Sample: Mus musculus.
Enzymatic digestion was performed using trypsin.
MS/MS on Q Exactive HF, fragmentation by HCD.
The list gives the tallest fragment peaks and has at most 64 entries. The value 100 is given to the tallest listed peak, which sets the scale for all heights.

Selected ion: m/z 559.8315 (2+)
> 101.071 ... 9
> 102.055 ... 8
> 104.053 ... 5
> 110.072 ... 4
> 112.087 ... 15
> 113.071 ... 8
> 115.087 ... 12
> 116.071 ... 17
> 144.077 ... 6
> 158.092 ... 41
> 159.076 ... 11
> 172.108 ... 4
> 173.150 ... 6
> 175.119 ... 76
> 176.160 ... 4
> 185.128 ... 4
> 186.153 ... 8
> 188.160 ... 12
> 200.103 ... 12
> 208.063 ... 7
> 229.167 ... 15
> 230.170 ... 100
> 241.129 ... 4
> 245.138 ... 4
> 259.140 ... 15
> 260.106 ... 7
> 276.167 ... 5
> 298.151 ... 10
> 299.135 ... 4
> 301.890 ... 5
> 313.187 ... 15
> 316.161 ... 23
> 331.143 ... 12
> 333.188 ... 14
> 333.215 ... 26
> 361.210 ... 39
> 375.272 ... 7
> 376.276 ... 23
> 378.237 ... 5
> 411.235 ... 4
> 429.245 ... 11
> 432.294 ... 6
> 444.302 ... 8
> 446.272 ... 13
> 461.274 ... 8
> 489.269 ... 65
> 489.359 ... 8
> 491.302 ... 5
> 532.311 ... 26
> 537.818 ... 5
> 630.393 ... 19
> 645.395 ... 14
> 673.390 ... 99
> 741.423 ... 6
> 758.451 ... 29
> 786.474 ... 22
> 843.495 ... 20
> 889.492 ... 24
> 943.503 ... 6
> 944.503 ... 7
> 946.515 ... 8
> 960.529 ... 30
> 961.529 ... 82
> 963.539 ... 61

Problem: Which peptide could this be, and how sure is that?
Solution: [+229.1629]-MQALLGTR (99%)

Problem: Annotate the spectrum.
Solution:
101.07 imm(Q)
104.05 imm(M)
112.09 imm(R-NH3)
158.09 y1-NH3
159.08 GT internal
172.11 QA-CO internal
175.12 y1
185.13 AL internal
200.10 QA internal
230.17 intact tag
259.14 y2-NH3
276.17 y2
313.19 QAL internal
316.16 y3-NH3
333.19 y3
333.22 a1
361.21 b1
429.25 y4-NH3
446.27 y4
461.27 a2
489.27 b2
532.31 a3
630.39 y6
645.40 a4
673.39 b4
741.42 y7-NH3
758.45 y7
786.47 b5
843.50 b6

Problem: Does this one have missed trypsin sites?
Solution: Zero missed sites.

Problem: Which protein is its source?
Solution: Troponin I, cardiac muscle (Tnni3, P48787), residues 156 to 163.

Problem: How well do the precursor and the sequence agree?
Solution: The calculated m/z equals 559.8313; accordingly, the error equals +0.4 ppm.